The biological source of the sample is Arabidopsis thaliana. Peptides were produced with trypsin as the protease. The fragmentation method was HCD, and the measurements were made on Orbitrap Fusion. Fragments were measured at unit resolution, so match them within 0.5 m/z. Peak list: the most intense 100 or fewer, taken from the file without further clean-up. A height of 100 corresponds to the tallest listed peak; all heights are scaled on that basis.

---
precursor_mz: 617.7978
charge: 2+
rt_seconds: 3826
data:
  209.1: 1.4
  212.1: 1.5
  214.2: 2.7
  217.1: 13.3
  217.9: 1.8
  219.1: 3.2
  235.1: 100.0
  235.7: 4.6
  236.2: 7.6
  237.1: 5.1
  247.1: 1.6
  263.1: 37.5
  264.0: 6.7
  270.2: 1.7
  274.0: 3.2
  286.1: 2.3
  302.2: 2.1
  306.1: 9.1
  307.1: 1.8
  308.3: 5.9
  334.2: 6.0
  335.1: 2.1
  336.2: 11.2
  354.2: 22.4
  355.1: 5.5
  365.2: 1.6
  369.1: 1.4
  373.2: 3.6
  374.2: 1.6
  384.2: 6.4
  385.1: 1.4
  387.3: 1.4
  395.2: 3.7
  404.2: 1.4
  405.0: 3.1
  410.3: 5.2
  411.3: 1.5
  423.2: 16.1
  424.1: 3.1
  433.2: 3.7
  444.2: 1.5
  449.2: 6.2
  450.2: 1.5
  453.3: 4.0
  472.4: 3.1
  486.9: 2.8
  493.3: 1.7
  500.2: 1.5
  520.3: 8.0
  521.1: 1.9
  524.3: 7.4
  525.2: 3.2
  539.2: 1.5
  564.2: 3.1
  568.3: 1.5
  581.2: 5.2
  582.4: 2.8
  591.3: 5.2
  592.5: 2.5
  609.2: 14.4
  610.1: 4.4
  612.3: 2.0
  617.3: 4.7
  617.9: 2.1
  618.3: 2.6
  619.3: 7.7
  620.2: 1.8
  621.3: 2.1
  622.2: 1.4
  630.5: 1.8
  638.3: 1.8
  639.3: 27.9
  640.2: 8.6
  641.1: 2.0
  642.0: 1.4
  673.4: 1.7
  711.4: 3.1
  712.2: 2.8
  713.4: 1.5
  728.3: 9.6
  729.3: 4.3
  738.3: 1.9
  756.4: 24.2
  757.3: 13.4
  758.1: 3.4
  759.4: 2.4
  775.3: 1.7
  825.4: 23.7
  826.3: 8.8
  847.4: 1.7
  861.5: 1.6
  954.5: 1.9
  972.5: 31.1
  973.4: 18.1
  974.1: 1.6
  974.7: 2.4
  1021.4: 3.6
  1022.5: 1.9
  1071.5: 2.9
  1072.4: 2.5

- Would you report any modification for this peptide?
  No.

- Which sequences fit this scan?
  {"YVFWDAVHPT": "confident"}

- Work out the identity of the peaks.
  217.1 [y2], 235.1 [a2], 263.1 [b2], 336.2 [y3-H2O], 354.2 [y3], 355.1 [y3 isotope], 410.3 [b3], 411.3 [b3 isotope], 453.3 [y4], 524.3 [y5], 525.2 [y5 isotope], 621.3 [y6-H2O], 639.3 [y6], 640.2 [y6 isotope], 711.4 [b5], 825.4 [y7], 826.3 [y7 isotope], 972.5 [y8], 973.4 [y8 isotope], 1071.5 [y9], 1072.4 [y9 isotope]

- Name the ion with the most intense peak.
  m/z 235.1 is a2: the first 2 residues (YV), charge 1+, minus CO.

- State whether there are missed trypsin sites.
  No.